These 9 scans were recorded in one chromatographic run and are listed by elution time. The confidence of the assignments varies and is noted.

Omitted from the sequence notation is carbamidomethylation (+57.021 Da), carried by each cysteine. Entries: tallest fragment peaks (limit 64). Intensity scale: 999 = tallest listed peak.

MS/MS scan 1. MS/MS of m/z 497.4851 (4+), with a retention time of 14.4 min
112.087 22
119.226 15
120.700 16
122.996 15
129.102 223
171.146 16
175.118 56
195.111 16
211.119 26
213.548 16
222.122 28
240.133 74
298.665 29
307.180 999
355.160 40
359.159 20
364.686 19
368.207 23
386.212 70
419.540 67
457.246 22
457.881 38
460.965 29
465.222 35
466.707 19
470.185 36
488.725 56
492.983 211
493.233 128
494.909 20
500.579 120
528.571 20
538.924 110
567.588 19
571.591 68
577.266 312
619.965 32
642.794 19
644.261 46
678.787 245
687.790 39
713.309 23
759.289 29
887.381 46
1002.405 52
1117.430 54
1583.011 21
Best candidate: none found

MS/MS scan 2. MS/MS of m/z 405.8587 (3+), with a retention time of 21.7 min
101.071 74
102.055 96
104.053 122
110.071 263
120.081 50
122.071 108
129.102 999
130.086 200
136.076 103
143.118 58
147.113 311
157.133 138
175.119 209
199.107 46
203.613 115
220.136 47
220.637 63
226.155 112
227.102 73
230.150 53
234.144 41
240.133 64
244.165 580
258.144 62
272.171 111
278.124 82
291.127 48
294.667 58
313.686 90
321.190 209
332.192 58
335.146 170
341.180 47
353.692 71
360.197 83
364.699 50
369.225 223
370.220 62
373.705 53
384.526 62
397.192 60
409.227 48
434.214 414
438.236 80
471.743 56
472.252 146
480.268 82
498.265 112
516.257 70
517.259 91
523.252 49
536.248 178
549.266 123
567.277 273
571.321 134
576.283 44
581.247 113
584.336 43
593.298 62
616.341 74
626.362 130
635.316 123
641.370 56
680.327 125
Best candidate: not identified

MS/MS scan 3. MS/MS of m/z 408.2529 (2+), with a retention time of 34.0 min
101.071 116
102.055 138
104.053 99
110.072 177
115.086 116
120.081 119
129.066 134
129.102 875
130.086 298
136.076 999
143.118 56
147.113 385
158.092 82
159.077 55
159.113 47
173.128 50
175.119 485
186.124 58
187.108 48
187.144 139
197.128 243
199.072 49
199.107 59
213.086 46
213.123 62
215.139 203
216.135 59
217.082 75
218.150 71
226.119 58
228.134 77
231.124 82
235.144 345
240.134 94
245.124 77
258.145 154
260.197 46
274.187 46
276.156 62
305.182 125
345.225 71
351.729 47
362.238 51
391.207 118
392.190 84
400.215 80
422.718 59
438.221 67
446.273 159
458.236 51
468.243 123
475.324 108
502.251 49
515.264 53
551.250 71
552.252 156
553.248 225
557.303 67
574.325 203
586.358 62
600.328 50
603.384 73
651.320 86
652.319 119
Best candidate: [Acetyl]-AVQISKK [probable]
From protein: Small ribosomal subunit protein uS3 (Rps3, P62908)
Fragment matches: y1 (147.113); y3 (362.238); y4 (475.324); y5 (603.384); y6^2+ (351.729); b2 (213.123); y1-H2O (129.102); y1-NH3 (130.086); y5-NH3 (586.358); imm(Q) (101.071)

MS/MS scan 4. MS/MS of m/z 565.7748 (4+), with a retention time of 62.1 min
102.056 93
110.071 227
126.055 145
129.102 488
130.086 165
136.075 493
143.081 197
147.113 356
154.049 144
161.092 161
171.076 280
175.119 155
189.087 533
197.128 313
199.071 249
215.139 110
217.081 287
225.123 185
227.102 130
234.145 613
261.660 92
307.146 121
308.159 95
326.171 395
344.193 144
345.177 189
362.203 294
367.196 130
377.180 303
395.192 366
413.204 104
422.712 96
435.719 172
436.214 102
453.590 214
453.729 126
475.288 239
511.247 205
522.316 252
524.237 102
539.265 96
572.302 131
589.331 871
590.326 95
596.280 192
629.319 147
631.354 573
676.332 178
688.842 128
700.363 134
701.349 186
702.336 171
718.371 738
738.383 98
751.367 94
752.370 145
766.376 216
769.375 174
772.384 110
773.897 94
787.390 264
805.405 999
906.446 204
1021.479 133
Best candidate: SEGTPEKPLYHPCVCTGSIK [favoured]
Fragment matches: y1 (147.113); y9 (1021.479); y9^2+ (511.247); y13^2+ (766.376); y16^3+ (629.319); b2 (217.081); y1-H2O (129.102); y1-NH3 (130.086); b2-H2O (199.071); a2 (189.087); imm(E) (102.056); imm(H) (110.071); imm(Y) (136.075)

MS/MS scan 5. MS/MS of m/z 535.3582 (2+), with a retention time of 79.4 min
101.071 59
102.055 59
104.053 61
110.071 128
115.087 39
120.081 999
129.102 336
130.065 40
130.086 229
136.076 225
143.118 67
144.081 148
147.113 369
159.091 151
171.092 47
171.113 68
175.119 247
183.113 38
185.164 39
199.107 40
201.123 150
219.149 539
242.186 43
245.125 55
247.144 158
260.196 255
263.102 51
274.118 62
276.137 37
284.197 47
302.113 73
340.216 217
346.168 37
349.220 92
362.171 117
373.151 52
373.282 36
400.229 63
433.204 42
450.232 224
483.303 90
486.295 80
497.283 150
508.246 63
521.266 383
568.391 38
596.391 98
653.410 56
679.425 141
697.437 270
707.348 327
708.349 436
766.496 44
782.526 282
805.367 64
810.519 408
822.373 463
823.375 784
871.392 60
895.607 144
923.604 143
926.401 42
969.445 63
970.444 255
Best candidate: RLVNITIIK [favoured]
Fragment matches: y1 (147.113); y2 (260.196); y3 (373.282); b4 (483.303); b5 (596.391); b6 (697.437); b6^2+ (349.220); b7 (810.519); b8 (923.604); y1-H2O (129.102); y1-NH3 (130.086); y2-H2O (242.186); b6-H2O (679.425); b6-H2O^2+ (340.216); a5 (568.391); a7 (782.526); a8 (895.607)
Probably mixed in: VFDWASTSR, charge 2, m/z 534.76; its peaks: y1 (175.119); b2 (247.144); b3 (362.171); y4 (450.232); y5 (521.266); y6 (707.348); y7 (822.373); y8 (969.445)

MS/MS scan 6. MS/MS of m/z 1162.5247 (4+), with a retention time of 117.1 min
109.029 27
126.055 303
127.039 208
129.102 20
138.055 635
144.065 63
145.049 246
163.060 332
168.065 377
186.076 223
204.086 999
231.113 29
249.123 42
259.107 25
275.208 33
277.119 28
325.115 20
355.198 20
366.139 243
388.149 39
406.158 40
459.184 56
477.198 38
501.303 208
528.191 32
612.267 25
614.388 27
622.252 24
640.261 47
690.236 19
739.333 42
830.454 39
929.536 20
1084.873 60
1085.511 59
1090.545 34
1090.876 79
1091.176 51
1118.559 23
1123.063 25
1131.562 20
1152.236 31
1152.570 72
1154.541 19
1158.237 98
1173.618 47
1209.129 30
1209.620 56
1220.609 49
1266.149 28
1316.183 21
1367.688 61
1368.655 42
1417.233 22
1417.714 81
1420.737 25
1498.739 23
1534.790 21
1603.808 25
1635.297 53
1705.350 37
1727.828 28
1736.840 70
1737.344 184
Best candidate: no confident match

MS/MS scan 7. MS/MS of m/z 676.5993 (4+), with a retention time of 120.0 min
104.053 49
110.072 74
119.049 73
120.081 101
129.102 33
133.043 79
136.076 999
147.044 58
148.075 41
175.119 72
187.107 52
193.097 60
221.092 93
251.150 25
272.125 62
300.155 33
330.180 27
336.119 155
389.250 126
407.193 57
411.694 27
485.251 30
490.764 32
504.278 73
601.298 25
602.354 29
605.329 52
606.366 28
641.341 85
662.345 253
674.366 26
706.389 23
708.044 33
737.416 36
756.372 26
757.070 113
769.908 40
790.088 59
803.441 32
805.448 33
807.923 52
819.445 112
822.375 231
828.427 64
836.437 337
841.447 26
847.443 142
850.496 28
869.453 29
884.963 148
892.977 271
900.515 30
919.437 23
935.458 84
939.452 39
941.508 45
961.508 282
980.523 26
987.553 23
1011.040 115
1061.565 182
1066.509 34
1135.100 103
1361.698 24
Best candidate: YGDVFTVHLGPRPVVMLCGTDTIR [secure]
Fragment matches: y1 (175.119); y3 (389.250); y4 (504.278); y5 (605.329); y6 (662.345); y7 (822.375); y7^2+ (411.694); y8 (935.458); y9 (1066.509); y12 (1361.698); y14^2+ (807.923); y15^2+ (836.437); y16^2+ (892.977); y17^2+ (961.508); y17^3+ (641.341); y18^2+ (1011.040); y18^3+ (674.366); y19^2+ (1061.565); y19^3+ (708.044); y20^2+ (1135.100); y20^3+ (757.070); y21^3+ (790.088); y22^3+ (828.427); y23^3+ (847.443); b2 (221.092); b3 (336.119); b8 (919.437); b14^2+ (769.908); b15^2+ (819.445); b16^2+ (884.963); b17^2+ (941.508); a2 (193.097); int HL (251.150); int GDV (272.125); int FTVH (485.251); imm(M) (104.053); imm(H) (110.072); imm(F) (120.081); imm(C(cam)) (133.043); imm(Y) (136.076)

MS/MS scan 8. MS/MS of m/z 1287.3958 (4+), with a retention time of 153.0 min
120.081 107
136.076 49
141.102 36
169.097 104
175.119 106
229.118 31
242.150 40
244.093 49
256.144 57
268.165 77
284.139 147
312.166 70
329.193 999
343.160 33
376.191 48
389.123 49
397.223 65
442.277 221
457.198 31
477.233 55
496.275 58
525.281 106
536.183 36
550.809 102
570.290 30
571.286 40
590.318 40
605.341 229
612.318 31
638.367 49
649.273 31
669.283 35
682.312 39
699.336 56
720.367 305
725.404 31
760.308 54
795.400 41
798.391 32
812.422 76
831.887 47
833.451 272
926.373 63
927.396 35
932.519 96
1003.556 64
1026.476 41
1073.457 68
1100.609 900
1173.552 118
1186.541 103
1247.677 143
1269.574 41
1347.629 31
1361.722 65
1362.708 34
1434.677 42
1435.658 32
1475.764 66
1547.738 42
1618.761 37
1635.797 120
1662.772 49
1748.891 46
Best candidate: not identified

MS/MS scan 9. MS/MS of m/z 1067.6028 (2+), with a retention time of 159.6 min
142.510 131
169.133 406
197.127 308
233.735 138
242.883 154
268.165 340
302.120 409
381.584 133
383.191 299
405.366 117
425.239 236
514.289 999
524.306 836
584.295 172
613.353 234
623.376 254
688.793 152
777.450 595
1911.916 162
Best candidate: [Gln->pyro-Glu]-QLSIVVTALEGAAATLVPVADL [uncertain]
Fragment matches: y5 (514.289); y6 (613.353); b4 (425.239); b5 (524.306); b6 (623.376); b8-H2O (777.450); a2 (197.127); int PVA (268.165); int PVAD (383.191)

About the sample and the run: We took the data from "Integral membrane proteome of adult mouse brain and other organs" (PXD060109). The sample derives from Mus musculus. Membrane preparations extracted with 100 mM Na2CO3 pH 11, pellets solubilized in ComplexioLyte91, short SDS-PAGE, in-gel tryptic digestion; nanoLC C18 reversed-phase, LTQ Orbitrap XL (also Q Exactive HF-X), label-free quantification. Recorded for this sample: genotype: wild type; material: intestine; extract: integral membrane fraction (carbonate-extracted); time: adult. The sample was digested using trypsin.